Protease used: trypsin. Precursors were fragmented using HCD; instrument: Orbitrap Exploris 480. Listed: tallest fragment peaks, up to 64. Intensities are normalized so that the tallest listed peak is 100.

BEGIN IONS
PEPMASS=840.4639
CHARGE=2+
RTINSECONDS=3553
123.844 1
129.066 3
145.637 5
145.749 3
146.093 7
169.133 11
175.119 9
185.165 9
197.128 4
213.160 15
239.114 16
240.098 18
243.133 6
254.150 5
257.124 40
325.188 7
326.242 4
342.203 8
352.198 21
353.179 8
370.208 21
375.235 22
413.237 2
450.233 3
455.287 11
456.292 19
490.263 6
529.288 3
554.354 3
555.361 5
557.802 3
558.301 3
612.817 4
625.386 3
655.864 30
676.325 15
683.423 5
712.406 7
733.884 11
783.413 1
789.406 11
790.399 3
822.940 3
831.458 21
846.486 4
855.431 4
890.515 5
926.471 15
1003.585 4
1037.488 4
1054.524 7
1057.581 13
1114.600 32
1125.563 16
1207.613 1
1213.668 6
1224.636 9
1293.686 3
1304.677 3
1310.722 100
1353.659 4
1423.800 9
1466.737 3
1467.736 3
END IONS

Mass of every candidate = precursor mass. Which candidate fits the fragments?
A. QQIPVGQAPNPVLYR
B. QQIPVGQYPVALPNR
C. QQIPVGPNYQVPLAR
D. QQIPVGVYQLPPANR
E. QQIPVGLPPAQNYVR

Select C (QQIPVGPNYQVPLAR). Matching the b and y ions to the spectrum gives 12 for A, 12 for B, 18 for C, 12 for D and 12 for E.

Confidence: 99%
Peak labels: int. PV-CO at 169.133 | y1 at 175.119 | int. PV at 197.128 | b2-H2O at 239.114 | b2-NH3 at 240.098 | int. PVG at 254.150 | b2 at 257.124 | int. QVP at 325.188 | b3-H2O at 352.198 | b3-NH3 at 353.179 | b3 at 370.208 | b4-NH3 at 450.233 | y4 at 456.292 | y9++ at 529.288 | y5 at 555.361 | y10++ at 557.802 | y10++ iso1 at 558.301 | y12++ at 655.864 | y6 at 683.423 | y13++ at 712.406 | precursor-H2O++ at 831.458 | y7 at 846.486 | y9 at 1057.581 | y10 at 1114.600 | b10 at 1125.563 | b11-NH3 at 1207.613 | y11 at 1213.668 | b11 at 1224.636 | y12-NH3 at 1293.686 | y12 at 1310.722 | y13 at 1423.800